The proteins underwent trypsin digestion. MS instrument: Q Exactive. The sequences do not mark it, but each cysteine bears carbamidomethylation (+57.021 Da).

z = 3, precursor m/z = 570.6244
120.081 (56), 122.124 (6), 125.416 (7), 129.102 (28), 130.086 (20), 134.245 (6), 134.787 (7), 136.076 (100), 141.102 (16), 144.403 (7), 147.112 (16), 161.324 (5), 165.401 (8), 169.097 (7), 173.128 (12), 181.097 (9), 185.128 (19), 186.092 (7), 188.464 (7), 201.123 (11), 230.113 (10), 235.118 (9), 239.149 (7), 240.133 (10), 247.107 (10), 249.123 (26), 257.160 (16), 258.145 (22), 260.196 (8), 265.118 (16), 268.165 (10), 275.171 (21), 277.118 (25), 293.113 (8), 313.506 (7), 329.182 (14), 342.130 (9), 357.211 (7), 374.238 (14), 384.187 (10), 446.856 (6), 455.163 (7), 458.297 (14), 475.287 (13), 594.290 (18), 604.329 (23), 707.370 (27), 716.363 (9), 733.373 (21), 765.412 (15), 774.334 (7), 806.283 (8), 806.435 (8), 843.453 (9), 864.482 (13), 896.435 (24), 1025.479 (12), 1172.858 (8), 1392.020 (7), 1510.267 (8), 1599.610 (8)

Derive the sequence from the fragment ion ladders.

A neutral mass of 1708.851 Da follows from the precursor at m/z 570.6244 with charge 3+.

y series from the C-terminal end, starting value H2O + H+ (19.018):
y1 147.112: +128.094 = K
y2 275.171: +128.059 = Q
y3 374.238: +99.067 = V
y4 475.287: +101.049 = T
y5 604.329: +129.042 = E
y6 733.373: +129.044 = E
y7 896.435: +163.062 = Y
y8 1025.479: +129.044 = E
What remains between the final y ion and the whole peptide (MH+)? 684.38 = an open gap

The b series is read from the N-terminus and starts from a proton (1.007):
b2 201.123: +200.116 = a gap (could be L/I + S, or T + V, in either order)
b3 329.182: +128.059 = Q

Given the precursor mass, the b ion at 329.182 and the y ion at 1025.479 break bonds that are 356.20 apart: an open gap

These steps get as far as (200.116 Da)Q(356.20 Da)EYEETVQK, leaving the gaps open.

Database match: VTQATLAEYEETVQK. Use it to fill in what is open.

200.116 = VT (calculated 200.116)
356.20 = ATLA (calculated 356.206)
Calculated mass 1708.852 Da; observed 1708.851 Da.

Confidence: confident, 99%
Fragment matches:
- 147.11: y1
- 275.17: y2
- 374.24: y3
- 475.29: y4
- 604.33: y5
- 733.37: y6
- 896.44: y7
- 1025.48: y8
- 201.12: b2
- 329.18: b3
- 129.10: y1-18
- 130.09: y1-17
- 257.16: y2-18
- 258.15: y2-17
- 357.21: y3-17
- 173.13: a2
- 136.08: Imm-Y